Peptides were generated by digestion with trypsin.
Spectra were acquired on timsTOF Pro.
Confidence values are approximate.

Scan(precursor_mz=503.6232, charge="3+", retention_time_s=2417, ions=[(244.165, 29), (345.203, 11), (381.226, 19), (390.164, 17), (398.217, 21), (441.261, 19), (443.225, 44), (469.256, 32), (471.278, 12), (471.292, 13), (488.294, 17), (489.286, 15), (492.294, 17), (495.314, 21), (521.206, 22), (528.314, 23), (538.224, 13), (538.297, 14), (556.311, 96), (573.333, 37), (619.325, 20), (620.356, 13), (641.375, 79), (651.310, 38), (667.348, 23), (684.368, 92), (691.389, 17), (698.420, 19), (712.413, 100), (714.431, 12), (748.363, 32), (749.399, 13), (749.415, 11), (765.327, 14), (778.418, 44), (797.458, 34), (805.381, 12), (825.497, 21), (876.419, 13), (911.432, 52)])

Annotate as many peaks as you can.
244.17 -> y2 +PK, 381.23 -> y3 +H, 641.38 -> y5 +FL, 712.41 -> y6 +A, 825.50 -> y7 +I, 443.23 -> b5, 556.31 -> b6 +L, 684.37 -> b7 +Q, 797.46 -> b8 +I, 538.30 -> b6-H2O, 667.35 -> b7-NH3, 528.31 -> a6, 398.22 -> FLH internal, 469.26 -> AFLH internal

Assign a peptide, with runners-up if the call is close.
KGAEGLQIAFLHPK (high)

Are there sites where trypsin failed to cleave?
1 in total, after K1.

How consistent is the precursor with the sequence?
Compared with the calculated m/z (503.6243), the error amounts to -2.2 ppm.

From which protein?
Methylmalonyl-CoA epimerase (mce, A0A076ING3), residues 111 to 124.

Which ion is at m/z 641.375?
mz=641.375; ion=y5; description=the last 5 residues (FLHPK), charge 1+